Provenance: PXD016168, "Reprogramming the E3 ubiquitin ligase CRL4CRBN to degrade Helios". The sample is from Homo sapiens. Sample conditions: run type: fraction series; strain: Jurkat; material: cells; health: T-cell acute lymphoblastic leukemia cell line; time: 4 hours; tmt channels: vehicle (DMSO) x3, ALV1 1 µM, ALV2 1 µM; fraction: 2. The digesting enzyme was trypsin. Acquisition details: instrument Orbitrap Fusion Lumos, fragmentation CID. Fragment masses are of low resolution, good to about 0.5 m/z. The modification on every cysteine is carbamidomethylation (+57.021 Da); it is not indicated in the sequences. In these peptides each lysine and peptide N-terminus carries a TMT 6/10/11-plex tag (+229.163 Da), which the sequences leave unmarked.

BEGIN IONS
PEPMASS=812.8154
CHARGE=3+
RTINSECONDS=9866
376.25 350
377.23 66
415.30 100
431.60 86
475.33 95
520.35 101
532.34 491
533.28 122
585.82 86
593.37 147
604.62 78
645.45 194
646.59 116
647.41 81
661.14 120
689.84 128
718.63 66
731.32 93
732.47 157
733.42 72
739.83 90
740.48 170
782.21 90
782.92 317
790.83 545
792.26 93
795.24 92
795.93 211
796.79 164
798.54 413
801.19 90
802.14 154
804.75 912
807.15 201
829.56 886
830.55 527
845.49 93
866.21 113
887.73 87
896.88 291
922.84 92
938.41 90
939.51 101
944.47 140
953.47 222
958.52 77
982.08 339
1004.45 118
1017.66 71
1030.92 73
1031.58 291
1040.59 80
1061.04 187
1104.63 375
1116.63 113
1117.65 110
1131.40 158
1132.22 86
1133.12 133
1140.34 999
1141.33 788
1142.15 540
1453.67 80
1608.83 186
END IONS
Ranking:
1. SLYIRPTFIGTEPSLGVK, 99%
Modifications: only the fixed ones; Molecular formula: C108[13C]8H188N24[15N]2O30; Calculated monoisotopic mass: 2435.4194 Da; Precursor mass error: +2.0 ppm; Matched intensity: 48%; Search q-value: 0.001; From protein: Branched-chain-amino-acid aminotransferase, cytosolic (BCAT1, P54687); Species: Homo sapiens; Measured neutral mass: 2435.424 Da; Cleavage: one end was not made by the enzyme
Explained peaks: b12^2+ (804.75), y6 (829.56), y6 iso1 (830.55), y3 (532.34), y1 (376.25), b17^2+ (1031.58), b14^2+ (896.88), b15^2+ (953.47), b12-17^2+ or b12-18^2+ (795.93), p-18^3+ (807.15), y4 (645.45), y17^2+ (1061.04), y5 (732.47), b3 (593.37), b10^2+ (689.84), y3 iso1 (533.28), b9^2+ (661.14), y16^2+ (1004.45), y9 (1116.63), y14^2+ (866.21), y6^2+ (415.30), y2 (475.33), b5-17 (845.49), y15^2+ (922.84), b11^2+ or y12^2+ (739.83), b14-18^2+ (887.73), b8^2+ (604.62), y7 (958.52), y5 iso1 (733.42), y1 iso1 (377.23)